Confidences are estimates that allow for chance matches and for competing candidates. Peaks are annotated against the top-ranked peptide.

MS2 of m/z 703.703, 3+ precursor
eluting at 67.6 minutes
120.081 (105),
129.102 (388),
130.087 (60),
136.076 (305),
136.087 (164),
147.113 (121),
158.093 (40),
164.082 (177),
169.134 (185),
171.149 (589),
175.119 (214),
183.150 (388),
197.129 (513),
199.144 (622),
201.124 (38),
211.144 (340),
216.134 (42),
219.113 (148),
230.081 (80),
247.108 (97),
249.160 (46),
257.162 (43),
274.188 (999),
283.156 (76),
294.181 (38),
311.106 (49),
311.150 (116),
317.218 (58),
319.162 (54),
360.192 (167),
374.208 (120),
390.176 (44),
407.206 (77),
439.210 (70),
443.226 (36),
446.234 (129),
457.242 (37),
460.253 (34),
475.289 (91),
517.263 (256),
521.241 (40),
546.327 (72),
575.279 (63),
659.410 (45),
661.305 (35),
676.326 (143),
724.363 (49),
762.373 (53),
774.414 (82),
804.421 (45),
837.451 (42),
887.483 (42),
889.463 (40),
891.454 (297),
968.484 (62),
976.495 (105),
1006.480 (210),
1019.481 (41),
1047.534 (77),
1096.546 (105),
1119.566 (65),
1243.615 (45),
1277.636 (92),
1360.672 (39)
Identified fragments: y2+ (274.188), b2+ (199.144), a2+ (171.149), internal IP-CO (183.150), internal IP (211.144), immonium Y (136.076), y8+ (891.454), y1+ (175.119), y9+ (1006.480), y6+ (676.326), y4+ (446.234), internal PLY (374.208), y12+ (1277.636), y10+ (1119.566), y5+ (575.279), internal YM[Oxidation] (311.106), y7+ (804.421), y2-NH3+ (257.162), internal SK (216.134), y1-NH3+ (158.093), internal PLYM[Oxidation] (521.241), y13-CH4SO+ (1360.672)
Plausible peptides:
1) VVIPLYM[Oxidation]GTLN[Deamidated]SKTEGDVR, 0.98
Modified residues: oxidation on M7 and deamidation on N11; Chemical formula: C92H153N23O31S; Monoisotopic mass: 2108.0824 Da; Bonds covered: 11 of 18; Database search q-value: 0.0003; From protein: Major outer sheath protein (TDE_0405, F7IWF6); Position in protein: 58-76; Order not shown by the fragments: I3-M7, G8-T9, G16-D17

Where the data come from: The biological source of the sample is Treponema denticola ATCC 35405. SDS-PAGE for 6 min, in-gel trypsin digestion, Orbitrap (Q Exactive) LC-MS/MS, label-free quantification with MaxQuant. Recorded for this sample: strain: ATCC 35405. Enzyme: trypsin. The measurements used Q Exactive as the mass spectrometer and HCD for fragmentation.